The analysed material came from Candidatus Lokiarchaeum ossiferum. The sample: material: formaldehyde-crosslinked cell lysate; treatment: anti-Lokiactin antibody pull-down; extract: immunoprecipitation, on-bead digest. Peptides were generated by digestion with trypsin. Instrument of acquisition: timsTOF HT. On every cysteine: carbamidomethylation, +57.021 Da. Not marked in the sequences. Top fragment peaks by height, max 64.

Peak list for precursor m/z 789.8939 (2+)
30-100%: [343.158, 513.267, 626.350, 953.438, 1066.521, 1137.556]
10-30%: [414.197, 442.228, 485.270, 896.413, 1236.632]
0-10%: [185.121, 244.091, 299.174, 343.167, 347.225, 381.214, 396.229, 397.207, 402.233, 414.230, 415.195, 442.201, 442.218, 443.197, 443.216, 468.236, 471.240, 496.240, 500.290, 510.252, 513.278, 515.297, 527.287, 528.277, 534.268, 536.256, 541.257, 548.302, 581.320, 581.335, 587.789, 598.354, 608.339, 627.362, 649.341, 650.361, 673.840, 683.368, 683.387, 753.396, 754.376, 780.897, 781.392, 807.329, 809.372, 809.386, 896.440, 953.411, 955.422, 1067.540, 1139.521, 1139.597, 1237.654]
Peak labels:
y9	953.438
b5	513.267
y10	1066.521
y11	1137.556
b3	343.158
b6	626.350
internal DQVA	414.197
y8	896.413
b4	442.228
y12	1236.632
a5	485.270
y7	809.386
a6	598.354
b5-17	496.240
precursor-17^2+	781.392
b7	683.368
precursor-18^2+	780.897
y5	548.302
y3	347.225
y13-18^2+	673.840
internal DQ	244.091
b6-18	608.339
y6	649.341
Rank 1: VDQVAIGSCTNSSLK - 99%
Chemical formula: C64H111N19O25S | Precursor mass error: +0.8 ppm | Intensity explained: 75% | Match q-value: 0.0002 | Protein: 3-isopropylmalate dehydratase large subunit (NEF87_000074, A0ABY6HMI2) | Protein's organism: Candidatus Lokiarchaeum | Observed mass: 1577.773 Da | Order not fixed by the main ion series: V1-Q3, N11-S12, S13-K15